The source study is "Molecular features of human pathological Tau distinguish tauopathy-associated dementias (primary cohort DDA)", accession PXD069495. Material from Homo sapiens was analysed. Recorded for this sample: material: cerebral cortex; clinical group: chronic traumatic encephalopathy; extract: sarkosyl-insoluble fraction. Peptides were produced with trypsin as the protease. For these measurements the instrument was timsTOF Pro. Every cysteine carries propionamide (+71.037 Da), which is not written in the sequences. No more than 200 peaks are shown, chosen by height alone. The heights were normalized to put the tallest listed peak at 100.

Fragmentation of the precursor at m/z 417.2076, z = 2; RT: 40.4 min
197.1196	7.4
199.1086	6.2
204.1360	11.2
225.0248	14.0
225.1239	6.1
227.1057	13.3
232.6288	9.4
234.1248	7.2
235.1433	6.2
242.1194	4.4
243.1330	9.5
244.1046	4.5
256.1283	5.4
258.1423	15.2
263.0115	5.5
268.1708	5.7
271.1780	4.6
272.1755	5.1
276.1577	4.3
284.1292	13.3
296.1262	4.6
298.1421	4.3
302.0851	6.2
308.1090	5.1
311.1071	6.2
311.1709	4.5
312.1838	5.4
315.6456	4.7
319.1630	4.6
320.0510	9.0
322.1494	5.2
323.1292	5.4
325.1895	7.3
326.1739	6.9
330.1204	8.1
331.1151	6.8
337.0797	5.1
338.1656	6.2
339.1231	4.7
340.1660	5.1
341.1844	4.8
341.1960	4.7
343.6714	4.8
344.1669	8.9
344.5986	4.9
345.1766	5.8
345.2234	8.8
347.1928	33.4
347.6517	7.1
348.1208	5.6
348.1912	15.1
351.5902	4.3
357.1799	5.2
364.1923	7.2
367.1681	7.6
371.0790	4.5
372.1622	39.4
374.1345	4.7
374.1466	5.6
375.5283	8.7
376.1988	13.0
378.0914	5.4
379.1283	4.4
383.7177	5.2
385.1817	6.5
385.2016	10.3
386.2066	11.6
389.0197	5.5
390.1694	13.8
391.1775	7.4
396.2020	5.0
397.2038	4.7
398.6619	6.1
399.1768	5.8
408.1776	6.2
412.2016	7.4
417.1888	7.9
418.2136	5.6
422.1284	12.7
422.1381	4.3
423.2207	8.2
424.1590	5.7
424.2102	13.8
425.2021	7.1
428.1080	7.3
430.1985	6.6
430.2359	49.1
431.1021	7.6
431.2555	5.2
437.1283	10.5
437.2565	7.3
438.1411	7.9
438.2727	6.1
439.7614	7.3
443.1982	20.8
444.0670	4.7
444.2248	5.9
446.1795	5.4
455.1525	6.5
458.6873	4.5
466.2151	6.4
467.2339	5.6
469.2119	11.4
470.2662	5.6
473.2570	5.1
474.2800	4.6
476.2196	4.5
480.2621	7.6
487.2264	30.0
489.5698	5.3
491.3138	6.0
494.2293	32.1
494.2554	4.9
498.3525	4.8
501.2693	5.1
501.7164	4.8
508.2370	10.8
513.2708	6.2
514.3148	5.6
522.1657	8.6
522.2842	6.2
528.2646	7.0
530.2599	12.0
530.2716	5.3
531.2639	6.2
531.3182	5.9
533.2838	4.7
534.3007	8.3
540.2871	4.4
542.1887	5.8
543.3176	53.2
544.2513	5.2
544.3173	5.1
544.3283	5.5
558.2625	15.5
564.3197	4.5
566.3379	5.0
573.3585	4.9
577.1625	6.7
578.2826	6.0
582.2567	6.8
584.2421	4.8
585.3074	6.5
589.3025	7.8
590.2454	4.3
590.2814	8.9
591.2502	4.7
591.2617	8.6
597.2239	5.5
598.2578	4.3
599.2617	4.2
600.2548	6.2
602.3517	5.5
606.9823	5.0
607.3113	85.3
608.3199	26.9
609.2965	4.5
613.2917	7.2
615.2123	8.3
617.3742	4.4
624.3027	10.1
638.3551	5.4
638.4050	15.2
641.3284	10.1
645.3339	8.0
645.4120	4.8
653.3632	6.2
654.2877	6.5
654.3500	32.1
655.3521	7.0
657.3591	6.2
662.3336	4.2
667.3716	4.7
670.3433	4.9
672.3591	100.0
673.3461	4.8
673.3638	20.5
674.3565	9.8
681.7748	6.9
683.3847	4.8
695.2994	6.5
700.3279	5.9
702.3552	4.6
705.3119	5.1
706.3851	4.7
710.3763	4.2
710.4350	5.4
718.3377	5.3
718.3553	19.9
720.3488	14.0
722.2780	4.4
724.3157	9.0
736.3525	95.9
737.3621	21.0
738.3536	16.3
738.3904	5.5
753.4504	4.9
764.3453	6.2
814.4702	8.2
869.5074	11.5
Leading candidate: PELM(ox)AEK, 0.65 / PEYPAEK, 0.30
The fragments do not clearly separate these candidates.
Neutral mass: 832.401 Da
Peak labels (first sequence): a2 199.1086; b2 227.1057; y2-H2O 258.1423; y2 276.1577; y3 347.1928; int M(ox)AE 348.1208; int ELM(ox)-H2O 372.1622; int ELM(ox) 390.1694; b4-H2O 469.2119; y4-H2O 476.2196; b4 487.2264; y4 494.2293; y5-CH4SO 543.3176; y5-CH4SO iso1 544.3173; b5 558.2625; y5-H2O 589.3025; y5-NH3 590.2814; y5 607.3113; y5 iso1 608.3199; y6-CH4SO 672.3591; y6-CH4SO iso1 673.3638; y6-H2O 718.3553; y6 736.3525; y6 iso1 737.3621